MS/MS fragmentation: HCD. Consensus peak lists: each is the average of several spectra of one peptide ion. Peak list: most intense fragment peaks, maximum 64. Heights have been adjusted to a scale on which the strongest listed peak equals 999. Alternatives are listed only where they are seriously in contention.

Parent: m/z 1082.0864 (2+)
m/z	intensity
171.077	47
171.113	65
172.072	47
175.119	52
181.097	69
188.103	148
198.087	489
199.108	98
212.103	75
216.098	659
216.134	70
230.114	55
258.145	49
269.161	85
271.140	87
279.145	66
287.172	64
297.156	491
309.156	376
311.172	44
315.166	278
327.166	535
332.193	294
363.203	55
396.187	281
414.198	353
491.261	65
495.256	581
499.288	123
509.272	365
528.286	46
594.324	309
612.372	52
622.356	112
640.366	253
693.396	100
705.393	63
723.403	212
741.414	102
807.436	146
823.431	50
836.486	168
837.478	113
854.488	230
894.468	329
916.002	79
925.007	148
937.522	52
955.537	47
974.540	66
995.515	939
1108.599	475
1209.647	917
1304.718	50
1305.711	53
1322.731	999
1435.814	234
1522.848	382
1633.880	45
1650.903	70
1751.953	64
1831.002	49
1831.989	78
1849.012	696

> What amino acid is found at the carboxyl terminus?
Lysine (K).

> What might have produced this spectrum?
NTVPTQSILTITSNVVYGQK - 99%

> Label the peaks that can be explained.
171.113: internal PT-CO; 181.097: internal PT-H2O; 188.103: a2; 198.087: b2-H2O; 199.108: internal PT; 212.103: internal TQ-H2O; 216.098: b2; 230.114: internal TQ; 258.145: y2-NH3; 287.172: a3; 297.156: b3-H2O; 309.156: internal PTQ-H2O; 315.166: b3; 327.166: internal PTQ; 332.193: y3; 414.198: internal PTQS; 495.256: y4; 594.324: y5; 640.366: internal PTQSIL; 693.396: y6; 807.436: y7; 823.431: b8-H2O; 894.468: y8; 916.002: y17-H2O²⁺; 925.007: y17²⁺; 974.540: y18²⁺; 995.515: y9; 1108.599: y10; 1209.647: y11; 1304.718: y12-H2O; 1305.711: y12-NH3; 1322.731: y12; 1435.814: y13; 1522.848: y14; 1633.880: y15-NH3; 1650.903: y15; 1751.953: y16; 1831.002: y17-H2O; 1831.989: b17; 1849.012: y17

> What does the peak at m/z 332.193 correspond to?
At m/z 332.193 the ion is y3, which denotes the last 3 residues (GQK), charge 1+.